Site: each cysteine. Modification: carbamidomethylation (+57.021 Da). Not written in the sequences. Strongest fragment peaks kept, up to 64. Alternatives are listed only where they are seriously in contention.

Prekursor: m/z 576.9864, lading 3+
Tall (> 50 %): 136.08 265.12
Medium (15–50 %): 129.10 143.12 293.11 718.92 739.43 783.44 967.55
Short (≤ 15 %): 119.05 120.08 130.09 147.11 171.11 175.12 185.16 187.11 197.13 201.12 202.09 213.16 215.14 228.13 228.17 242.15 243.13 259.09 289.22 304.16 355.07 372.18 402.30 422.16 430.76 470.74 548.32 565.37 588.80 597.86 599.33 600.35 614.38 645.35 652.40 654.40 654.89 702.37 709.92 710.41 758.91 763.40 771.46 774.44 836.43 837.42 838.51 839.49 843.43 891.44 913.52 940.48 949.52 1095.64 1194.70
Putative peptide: YDEIIKEVSSYLK(me)K (45%) / YEDIIKEVSSYLK(me)K (45%)
These differ by one swap of neighbours.
Ions assigned (best match): 129.10 [y1-H2O]; 130.09 [y1-NH3]; 136.08 [Y immonium]; 147.11 [y1]; 289.22 [y2]; 402.30 [y3]; 548.32 [y9++]; 565.37 [y4]; 652.40 [y5]; 739.43 [y6]; 774.44 [y13-H2O++]; 783.44 [y13++]; 838.51 [y7]; 891.44 [b7]; 949.52 [y8-H2O]; 967.55 [y8]; 1095.64 [y9]

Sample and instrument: The proteins underwent trypsin digestion. Spectra from Q Exactive HF.